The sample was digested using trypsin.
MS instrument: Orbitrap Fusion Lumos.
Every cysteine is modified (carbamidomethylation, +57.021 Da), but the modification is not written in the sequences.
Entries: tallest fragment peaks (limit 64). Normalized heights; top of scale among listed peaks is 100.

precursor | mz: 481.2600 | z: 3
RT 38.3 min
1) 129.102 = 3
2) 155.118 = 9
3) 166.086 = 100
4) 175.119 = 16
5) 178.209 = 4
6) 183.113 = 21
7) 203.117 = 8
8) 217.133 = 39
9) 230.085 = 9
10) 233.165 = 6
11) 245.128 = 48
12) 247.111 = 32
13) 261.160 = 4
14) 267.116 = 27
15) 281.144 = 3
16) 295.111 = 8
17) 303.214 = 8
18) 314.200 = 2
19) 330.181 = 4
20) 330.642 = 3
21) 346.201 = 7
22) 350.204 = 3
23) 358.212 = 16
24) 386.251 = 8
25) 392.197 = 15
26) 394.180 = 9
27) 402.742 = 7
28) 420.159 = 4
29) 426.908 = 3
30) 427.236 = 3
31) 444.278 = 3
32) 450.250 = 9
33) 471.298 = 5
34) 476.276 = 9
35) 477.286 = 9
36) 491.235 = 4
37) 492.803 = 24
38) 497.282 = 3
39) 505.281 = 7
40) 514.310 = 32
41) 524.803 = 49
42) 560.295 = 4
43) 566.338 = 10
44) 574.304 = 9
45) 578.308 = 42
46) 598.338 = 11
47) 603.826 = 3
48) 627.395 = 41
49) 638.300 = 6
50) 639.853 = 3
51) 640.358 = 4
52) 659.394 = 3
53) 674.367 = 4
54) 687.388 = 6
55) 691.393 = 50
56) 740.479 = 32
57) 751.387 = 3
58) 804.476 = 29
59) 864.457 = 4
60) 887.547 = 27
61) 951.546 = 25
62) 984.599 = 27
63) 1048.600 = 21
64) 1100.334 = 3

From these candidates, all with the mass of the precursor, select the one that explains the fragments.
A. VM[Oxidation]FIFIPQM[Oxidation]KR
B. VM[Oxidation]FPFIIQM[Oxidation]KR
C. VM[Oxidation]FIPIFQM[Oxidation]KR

Candidate B: VM[Oxidation]FPFIIQM[Oxidation]KR.

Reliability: almost certain, 99%
Ion assignments: y(1) 175.119, b(2)-CH4SO 183.113, b(2) 247.111, y(4)-NH3^2 281.144, y(2) 303.214, y(5)-CH4SO^2 314.200, b(3)-CH4SO 330.181, y(5)^2 346.201, y(8)^3 350.204, int(PFI) 358.212, y(3)-CH4SO 386.251, int(FPF) 392.197, b(3) 394.180, y(6)^2 402.742, b(4)-CH4SO 427.236, y(7)-CH4SO^2 444.278, y(3) 450.250, int(PFII) 471.298, y(7)^2 476.276, b(4) 491.235, y(8)-CH4SO^2 492.803, int(FPFI) 505.281, y(4)-CH4SO 514.310, y(8)^2 524.803, y(4)-H2O 560.295, y(9)-CH4SO^2 566.338, b(5)-CH4SO 574.304, y(4) 578.308, y(9)^2 598.338, y(5)-CH4SO 627.395, b(5) 638.300, y(5)-NH3 674.367, b(6)-CH4SO 687.388, y(5) 691.393, y(6)-CH4SO 740.479, b(6) 751.387, y(6) 804.476, y(7)-CH4SO 887.547, y(7) 951.546, y(8)-CH4SO 984.599, y(8) 1048.600